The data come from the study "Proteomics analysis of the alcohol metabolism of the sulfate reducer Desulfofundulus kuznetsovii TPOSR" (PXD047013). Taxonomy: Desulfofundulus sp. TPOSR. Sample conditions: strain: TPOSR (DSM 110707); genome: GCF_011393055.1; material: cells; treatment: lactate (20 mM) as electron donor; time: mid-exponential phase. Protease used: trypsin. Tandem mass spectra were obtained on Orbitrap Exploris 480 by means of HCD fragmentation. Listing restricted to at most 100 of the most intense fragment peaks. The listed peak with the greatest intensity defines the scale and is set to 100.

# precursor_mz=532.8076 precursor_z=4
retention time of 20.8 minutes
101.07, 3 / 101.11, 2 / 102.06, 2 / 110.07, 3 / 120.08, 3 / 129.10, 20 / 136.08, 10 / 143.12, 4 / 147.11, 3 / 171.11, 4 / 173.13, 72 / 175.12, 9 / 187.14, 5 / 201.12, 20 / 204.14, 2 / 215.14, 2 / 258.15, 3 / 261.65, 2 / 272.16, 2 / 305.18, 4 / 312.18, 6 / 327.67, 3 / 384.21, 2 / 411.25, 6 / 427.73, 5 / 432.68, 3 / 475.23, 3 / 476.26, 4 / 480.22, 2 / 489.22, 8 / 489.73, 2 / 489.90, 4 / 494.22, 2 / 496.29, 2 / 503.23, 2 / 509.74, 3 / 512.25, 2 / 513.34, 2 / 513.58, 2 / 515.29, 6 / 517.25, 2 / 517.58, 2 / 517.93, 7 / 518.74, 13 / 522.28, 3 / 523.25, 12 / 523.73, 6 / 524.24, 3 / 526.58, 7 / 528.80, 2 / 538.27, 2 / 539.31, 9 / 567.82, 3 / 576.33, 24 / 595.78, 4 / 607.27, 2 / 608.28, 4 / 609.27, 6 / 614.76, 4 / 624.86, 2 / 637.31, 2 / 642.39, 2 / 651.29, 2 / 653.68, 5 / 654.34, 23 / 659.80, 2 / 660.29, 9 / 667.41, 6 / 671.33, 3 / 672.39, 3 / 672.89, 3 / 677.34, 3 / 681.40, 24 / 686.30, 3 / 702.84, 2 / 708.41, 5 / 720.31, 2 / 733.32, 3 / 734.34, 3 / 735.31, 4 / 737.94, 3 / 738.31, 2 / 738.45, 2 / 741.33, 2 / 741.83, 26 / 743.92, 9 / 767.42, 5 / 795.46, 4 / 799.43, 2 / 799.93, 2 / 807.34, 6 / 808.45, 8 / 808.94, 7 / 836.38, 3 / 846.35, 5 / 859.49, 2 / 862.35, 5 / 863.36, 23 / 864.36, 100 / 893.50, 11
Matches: no reliable match
Neutral mass: 2127.201 Da